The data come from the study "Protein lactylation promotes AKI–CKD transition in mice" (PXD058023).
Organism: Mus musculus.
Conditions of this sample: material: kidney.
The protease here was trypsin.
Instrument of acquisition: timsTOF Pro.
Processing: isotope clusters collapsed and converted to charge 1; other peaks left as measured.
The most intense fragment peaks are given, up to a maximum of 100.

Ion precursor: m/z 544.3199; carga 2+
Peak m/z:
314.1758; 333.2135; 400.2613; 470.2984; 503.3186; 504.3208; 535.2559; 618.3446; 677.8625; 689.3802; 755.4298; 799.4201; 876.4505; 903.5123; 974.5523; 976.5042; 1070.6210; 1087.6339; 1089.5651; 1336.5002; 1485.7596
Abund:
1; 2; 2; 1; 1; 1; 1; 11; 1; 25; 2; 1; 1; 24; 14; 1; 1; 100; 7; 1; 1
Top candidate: LAK(hib)ADGIVSK (0.90)
Modified residues: hydroxyisobutyrylation on K3 | Molecular formula: C48H86N12O16 | Matched intensity: 89% | Bonds covered: 6 of 9 | Order not fixed by the main ion series: G6-I7, V8-K10
Ions assigned: precursor at 1087.6339; y7 at 689.3802; y8 at 903.5123; y9 at 974.5523; y6 at 618.3446; b7 at 755.4298; y3 at 333.2135; b4 at 470.2984; y5 at 503.3186